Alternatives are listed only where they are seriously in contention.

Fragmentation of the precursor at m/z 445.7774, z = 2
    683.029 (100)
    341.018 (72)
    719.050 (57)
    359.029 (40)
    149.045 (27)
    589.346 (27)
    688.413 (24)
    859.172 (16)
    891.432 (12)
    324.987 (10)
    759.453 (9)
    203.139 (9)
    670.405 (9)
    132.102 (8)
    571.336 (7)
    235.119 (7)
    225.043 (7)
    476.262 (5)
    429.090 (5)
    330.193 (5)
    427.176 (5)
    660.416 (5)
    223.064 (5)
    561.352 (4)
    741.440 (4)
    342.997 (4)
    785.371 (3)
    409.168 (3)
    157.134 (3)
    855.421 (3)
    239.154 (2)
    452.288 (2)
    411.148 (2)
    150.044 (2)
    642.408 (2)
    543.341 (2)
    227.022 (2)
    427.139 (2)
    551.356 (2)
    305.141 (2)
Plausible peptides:
#1 HPLAGIVAL [very high]
Intensity explained: 25%
Cleavages seen: 5 of 8
Protein match: Acyl-protein thioesterase 2 (LYPLA2, O95372)
Protein positions: 137-145
Protein's organism: Homo sapiens
Observed mass: 889.540 Da
Interpreted peaks:
| m/z | ion |
|---|---|
| 132.102 | y1+ |
| 203.139 | y2+ |
| 235.119 | b2+ |
| 330.193 | b3-H2O+ |
| 452.288 | internal-PLAGI |
| 476.262 | b5+ |
| 551.356 | internal-PLAGIV |
| 561.352 | a6+ |
| 571.336 | b6-H2O+ |
| 589.346 | b6+ |
| 660.416 | a7+ |
| 670.405 | b7-H2O+ |
| 688.413 | b7+ |
| 741.440 | b8-H2O+ |
| 759.453 | b8+ |

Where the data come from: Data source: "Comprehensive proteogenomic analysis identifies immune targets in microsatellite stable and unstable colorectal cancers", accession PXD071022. Biological source: Homo sapiens. Conditions of this sample: material: primary tumor tissue (rectum); clinical group: rectum adenocarcinoma; extract: HLA class I peptides (W6/32 immunoprecipitation). Sample preparation did not include digestion with a protease. The experiment used Orbitrap Ascend as its mass spectrometer.